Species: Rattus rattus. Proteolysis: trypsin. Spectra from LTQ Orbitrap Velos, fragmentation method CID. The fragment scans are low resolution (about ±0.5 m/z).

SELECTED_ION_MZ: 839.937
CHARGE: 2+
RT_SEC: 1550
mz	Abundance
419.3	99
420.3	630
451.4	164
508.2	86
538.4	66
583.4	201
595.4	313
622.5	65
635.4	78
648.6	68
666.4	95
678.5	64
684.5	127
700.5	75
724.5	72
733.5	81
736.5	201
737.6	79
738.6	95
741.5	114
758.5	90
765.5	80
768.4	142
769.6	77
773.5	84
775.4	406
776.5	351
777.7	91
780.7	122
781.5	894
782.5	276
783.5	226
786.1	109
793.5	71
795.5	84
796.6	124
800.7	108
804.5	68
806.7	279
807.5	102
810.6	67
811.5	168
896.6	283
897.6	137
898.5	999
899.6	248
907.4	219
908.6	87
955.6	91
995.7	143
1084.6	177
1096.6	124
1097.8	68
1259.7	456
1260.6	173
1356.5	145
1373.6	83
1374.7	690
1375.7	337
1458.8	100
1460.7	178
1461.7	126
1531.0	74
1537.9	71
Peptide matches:
- (itraq8)-DYTVDGESGK(itraq8) - 99%
PTMs: an iTRAQ 8-plex tag on the N-terminus and an iTRAQ 8-plex tag on K10; Calculated monoisotopic mass: 1677.8671 Da; Explained intensity: 51%; Backbone bonds with an ion: 8 of 9; Protein: Signal recognition particle subunit SRP68 (Srp68, A0A8I6G2B2); Location: 430-439; Measured neutral mass: 1677.859 Da
Fragment ions: y1 451.4; y3 595.4; y4 724.5; y5 781.5; y6 896.6; y7 995.7; y8 1096.6; y9 1259.7; b1 420.3; b2 583.4; b3 684.5; b4 783.5; b5 898.5; b6 955.6; b7 1084.6; b3-H2O 666.4; b4-H2O 765.5; y5 13C 782.5; y6 13C 897.6; b5 13C 899.6; y8 13C 1097.8; y9 13C 1260.6